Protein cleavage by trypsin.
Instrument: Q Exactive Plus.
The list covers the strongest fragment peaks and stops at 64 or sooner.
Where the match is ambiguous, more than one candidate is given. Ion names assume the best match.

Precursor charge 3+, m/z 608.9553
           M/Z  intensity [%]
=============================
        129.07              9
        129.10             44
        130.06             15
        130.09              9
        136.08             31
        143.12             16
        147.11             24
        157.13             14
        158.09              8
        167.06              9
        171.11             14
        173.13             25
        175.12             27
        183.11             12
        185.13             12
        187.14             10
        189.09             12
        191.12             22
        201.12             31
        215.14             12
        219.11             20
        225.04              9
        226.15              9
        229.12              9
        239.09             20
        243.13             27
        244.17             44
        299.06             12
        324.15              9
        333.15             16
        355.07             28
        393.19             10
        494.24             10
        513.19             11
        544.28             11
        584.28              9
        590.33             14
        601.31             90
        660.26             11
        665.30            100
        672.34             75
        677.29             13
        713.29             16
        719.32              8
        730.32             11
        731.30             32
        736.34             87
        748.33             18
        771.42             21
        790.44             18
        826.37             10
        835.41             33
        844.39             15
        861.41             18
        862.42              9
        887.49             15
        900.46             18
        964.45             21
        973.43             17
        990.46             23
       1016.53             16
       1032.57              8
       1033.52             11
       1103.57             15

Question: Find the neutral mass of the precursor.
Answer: The calculation (m/z − 1.00728) × 3 returns 1823.844 Da.

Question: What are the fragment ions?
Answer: 175.12 [y1], 393.19 [y3], 494.24 [y4], 665.30 [y6], 736.34 [y7], 835.41 [y8], 964.45 [y9], 219.11 [b2], 333.15 [b3], 677.29 [b7], 748.33 [b8], 861.41 [b9], 990.46 [b10], 158.09 [y1-NH3], 544.28 [y5-CH4SO], 601.31 [y6-CH4SO], 324.15 [y6-H2O++], 672.34 [y7-CH4SO], 719.32 [y7-NH3], 771.42 [y8-CH4SO], 900.46 [y9-CH4SO], 660.26 [b7-NH3], 730.32 [b8-H2O], 731.30 [b8-NH3], 844.39 [b9-NH3], 973.43 [b10-NH3], 191.12 [a2]

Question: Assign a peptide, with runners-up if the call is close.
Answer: FANAGDTALEVAGNTAM[Oxidation]R
Reliability: near certain, 99%

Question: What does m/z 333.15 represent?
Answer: mz=333.15; ion=b3; description=the first 3 residues (FAN), charge 1+

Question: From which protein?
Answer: At4g25680 (At4g25680, Q9SZZ6), residues 138 to 155; it is shared, with other genes numbering 1.

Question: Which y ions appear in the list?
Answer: y1, y3, y4, y6, y7, y8 and y9.